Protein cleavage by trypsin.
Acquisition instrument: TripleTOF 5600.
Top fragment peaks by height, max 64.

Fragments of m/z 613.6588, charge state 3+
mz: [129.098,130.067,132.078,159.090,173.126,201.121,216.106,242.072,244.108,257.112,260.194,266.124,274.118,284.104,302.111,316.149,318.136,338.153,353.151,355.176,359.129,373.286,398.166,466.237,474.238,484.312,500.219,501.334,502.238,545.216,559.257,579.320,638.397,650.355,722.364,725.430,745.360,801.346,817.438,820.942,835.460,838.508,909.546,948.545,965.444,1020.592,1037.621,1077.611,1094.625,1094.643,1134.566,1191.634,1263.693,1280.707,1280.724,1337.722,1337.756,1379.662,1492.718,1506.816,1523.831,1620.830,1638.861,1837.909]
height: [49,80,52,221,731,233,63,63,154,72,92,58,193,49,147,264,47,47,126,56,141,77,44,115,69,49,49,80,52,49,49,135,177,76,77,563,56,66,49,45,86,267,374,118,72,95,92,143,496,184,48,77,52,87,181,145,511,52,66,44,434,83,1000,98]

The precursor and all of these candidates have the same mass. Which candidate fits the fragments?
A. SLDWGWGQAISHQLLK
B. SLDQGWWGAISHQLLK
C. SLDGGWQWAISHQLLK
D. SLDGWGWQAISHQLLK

Choose A, SLDWGWGQAISHQLLK. Ion matches (b and y): 17 for A, 11 for B, 11 for C and 14 for D.

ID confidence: 0.99
Fragment annotation: 159.090 W immonium, 173.126 a2, 201.121 b2, 244.108 internal WG, 260.194 y2, 266.124 internal HQ, 274.118 internal DW-CO, 302.111 internal DW, 316.149 b3, 373.286 y3, 466.237 internal ISHQ, 484.312 y4-NH3, 501.334 y4, 502.238 b4, 545.216 internal DWGW, 559.257 b5, 638.397 y5, 725.430 y6, 838.508 y7, 909.546 y8, 1020.592 y9-NH3, 1037.621 y9, 1077.611 y10-NH3, 1094.625 y10, 1263.693 y11-NH3, 1280.707 y11, 1337.722 y12, 1523.831 y13, 1620.830 y14-H2O, 1638.861 y14